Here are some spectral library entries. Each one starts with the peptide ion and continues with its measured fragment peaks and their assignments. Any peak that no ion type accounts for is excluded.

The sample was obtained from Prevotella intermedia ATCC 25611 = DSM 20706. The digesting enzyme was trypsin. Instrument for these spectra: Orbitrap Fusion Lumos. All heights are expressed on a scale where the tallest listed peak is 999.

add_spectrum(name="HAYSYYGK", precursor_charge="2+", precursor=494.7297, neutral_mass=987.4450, mz=[84.080, 110.071, 129.102, 130.086, 136.075, 147.113, 181.108, 186.124, 204.134, 209.103, 251.103, 322.140, 354.156, 367.197, 372.167, 396.155, 414.166, 441.188, 459.198, 485.725, 530.259, 594.268, 604.252, 617.295, 622.262, 780.356, 785.325, 842.348, 851.394], intensity=[267, 739, 999, 139, 403, 260, 247, 115, 362, 510, 47, 34, 77, 197, 94, 37, 40, 75, 109, 30, 45, 73, 125, 56, 144, 178, 42, 33, 205], annotation=["imm K-NH3", "imm H", "y1-H2O", "y1-NH3", "imm Y", "y1", "a2", "y2-H2O", "y2", "b2", "YS internal", "AYS internal", "b3-H2O", "y3", "b3", "YSY-H2O internal", "YSY internal", "b4-H2O", "b4", "prec-H2O++", "y4", "a5", "b5-H2O", "y5", "b5", "y6", "b6", "b7", "y7"])
Confidence: 0.99

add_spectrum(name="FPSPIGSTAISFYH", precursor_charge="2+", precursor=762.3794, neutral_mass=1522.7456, mz=[110.071, 120.081, 136.076, 156.077, 157.097, 167.082, 183.149, 185.092, 201.124, 211.145, 217.134, 245.129, 268.166, 301.129, 314.151, 319.141, 332.161, 355.199, 395.230, 466.209, 527.284, 553.243, 596.806, 631.317, 666.328, 737.365, 838.418, 925.452, 982.468, 1095.552, 1096.553, 1192.606, 1193.607, 1279.637], intensity=[321, 428, 222, 999, 166, 107, 339, 269, 52, 155, 358, 434, 63, 66, 95, 344, 261, 72, 59, 91, 76, 354, 267, 105, 92, 89, 100, 69, 445, 128, 129, 278, 297, 133], annotation=["imm H", "imm F", "imm Y", "y1", "PS-CO internal", "PS-H2O internal", "PI-CO internal", "PS internal", "IS internal", "PI internal", "a2", "b2", "PIG internal", "y2-H2O", "b3-H2O", "y2", "b3", "SPIG internal", "PSPI internal", "y3", "PIGSTA internal", "y4", "y11++", "y12-H2O++", "y5", "y6", "y7", "y8", "y9", "y10", "y10 M+1", "y11", "y11 M+1", "y12"])
Confidence: 0.99

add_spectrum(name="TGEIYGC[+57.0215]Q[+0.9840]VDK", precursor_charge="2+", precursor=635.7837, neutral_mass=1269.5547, mz=[102.055, 129.102, 130.086, 131.081, 136.076, 147.113, 159.076, 187.072, 244.130, 260.125, 288.119, 361.208, 707.304, 870.368, 983.452], intensity=[98, 567, 185, 63, 303, 390, 415, 132, 128, 108, 905, 100, 502, 999, 420], annotation=["imm E", "y1-H2O", "y1-NH3", "a2", "imm Y", "y1", "b2", "GE internal", "y2-H2O", "a3", "b3", "y3", "y6", "y7", "y8"])
Confidence: 0.98